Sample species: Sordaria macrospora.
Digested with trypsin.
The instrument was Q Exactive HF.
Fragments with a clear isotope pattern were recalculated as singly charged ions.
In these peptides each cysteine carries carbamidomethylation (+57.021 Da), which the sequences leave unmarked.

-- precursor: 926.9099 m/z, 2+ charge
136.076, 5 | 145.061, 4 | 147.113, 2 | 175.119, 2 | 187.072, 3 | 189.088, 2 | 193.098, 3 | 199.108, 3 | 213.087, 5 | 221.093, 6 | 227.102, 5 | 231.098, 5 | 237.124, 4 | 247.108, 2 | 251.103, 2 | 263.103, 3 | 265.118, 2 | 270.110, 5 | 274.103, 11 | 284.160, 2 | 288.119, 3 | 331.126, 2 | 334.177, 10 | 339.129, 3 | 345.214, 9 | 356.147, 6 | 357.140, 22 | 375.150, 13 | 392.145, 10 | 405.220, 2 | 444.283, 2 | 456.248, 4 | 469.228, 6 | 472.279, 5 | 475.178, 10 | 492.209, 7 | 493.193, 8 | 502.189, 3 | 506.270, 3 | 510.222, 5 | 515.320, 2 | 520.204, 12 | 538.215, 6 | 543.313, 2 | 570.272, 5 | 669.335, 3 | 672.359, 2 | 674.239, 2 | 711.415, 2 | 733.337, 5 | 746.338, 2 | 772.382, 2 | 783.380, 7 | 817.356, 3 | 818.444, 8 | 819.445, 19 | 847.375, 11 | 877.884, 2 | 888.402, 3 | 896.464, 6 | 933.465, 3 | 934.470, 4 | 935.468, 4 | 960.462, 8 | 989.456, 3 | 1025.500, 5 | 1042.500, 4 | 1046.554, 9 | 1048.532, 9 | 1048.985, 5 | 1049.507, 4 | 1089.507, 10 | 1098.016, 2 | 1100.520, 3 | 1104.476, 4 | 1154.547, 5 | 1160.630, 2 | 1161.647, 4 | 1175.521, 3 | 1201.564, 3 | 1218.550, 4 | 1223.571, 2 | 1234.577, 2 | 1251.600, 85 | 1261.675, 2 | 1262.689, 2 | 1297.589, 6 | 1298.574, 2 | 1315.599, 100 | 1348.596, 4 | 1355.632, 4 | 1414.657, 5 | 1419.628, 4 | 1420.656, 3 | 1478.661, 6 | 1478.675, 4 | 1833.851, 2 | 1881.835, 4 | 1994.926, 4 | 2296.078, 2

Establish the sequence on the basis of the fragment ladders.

Neutral precursor mass: 1851.805 Da, from m/z 926.9099 at charge 2+.

Starting from water plus a proton (19.018), the y series reads from the C-terminus:
y1 175.119: +156.101 = R
y3 469.228: +294.109 = a gap, perhaps F + M(+15.99), or M + Y
y4 570.272: +101.044 = T
y5 733.337: +163.065 = Y
y6 847.375: +114.038 = N
y7 960.462: +113.087 = L/I
y8 1089.507: +129.045 = E
y9 1218.550: +129.043 = E
y10 1315.599: +97.049 = P
y11 1478.661: +163.062 = Y
Remainder from the last y ion to MH+: 374.15 = a gap, not read here

The b-ion series, read from the N-terminus, with a start of 1.007 (one proton):
b2 145.061: +144.054 = a gap, perhaps G + S
b3 274.103: +129.042 = E
b4 375.150: +101.047 = T
b5 538.215: +163.065 = Y

What the steps support is [gap 144.054]ETYPEELNYT[gap 294.109]R; they leave the rest open. Leu and Ile weigh the same, so both are written L.

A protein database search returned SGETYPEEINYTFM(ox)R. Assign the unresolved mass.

144.054 Da is SG, whose residues add up to 144.053.
294.109 Da is FM(ox), whose residues add up to 294.104.
Calculated mass 1851.799 Da; observed 1851.805 Da.

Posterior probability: 99%
Peak assignments: 136.076: immonium Y | 145.061: b2 | 175.119: y1 | 270.110: GET-H2O internal | 274.103: b3 | 288.119: GET internal | 356.147: PEE internal | 357.140: b4-H2O | 375.150: b4 | 469.228: y3 | 506.270: y4-CH4SO | 510.222: a5 | 520.204: b5-H2O | 538.215: b5 | 570.272: y4 | 669.335: y5-CH4SO | 733.337: y5 | 746.338: PEEINY internal | 783.380: y6-CH4SO | 847.375: y6 | 896.464: y7-CH4SO | 960.462: y7 | 1025.500: y8-CH4SO | 1089.507: y8 | 1154.547: y9-CH4SO | 1218.550: y9 | 1251.600: y10-CH4SO | 1297.589: y10-H2O | 1298.574: y10-NH3 | 1315.599: y10 | 1414.657: y11-CH4SO | 1478.661: y11